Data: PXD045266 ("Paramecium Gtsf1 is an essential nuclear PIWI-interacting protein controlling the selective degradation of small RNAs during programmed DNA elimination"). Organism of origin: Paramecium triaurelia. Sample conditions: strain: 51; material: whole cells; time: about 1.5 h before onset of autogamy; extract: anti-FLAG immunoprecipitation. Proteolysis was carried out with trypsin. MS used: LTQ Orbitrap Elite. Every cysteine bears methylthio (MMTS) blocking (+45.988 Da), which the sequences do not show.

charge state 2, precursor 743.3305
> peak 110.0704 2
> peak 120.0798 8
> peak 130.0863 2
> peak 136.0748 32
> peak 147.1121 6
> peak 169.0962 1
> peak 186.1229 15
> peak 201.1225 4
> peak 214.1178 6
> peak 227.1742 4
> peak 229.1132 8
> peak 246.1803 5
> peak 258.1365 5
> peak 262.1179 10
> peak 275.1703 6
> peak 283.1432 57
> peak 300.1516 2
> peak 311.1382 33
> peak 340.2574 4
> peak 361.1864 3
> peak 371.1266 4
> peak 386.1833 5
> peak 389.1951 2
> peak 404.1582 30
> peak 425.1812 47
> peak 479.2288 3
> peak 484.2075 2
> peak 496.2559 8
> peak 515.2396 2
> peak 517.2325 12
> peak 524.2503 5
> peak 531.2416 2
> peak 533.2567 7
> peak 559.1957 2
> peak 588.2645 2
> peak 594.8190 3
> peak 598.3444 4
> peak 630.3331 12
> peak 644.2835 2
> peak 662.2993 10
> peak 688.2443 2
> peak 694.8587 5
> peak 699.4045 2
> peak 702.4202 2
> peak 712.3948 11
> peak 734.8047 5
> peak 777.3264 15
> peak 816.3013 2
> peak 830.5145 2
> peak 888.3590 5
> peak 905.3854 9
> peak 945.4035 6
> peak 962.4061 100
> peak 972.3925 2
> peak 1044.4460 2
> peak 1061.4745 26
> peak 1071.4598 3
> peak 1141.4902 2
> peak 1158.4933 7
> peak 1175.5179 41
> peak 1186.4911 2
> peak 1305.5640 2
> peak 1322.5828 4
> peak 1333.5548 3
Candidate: YFNVGQDEEEQK (99%)
Molecular formula: C64H92N16O25
Monoisotopic mass: 1484.6420 Da
Precursor mass error: +3.0 ppm
Intensity explained: 74%
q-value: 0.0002
Peak assignments: 962.4061 [y8], 283.1432 [a2], 425.1812 [b3], 1175.5179 [y10], 311.1382 [b2], 136.0748 [imm. Y], 1061.4745 [y9], 777.3264 [y6], 186.1229 [int. NV-CO], 262.1179 [int. FN], 662.2993 [y5], 905.3854 [y7], 120.0798 [imm. F], 496.2559 [a4], 1158.4933 [y10-NH3], 533.2567 [y4], 275.1703 [y2], 147.1121 [y1], 214.1178 [int. NV], 524.2503 [b4], 888.3590 [y7-NH3], 1322.5828 [y11], 361.1864 [int. FNV], 644.2835 [y5-H2O], 1305.5640 [y11-NH3], 588.2645 [y10++], 130.0863 [y1-NH3], 531.2416 [y9++], 1044.4460 [y9-NH3]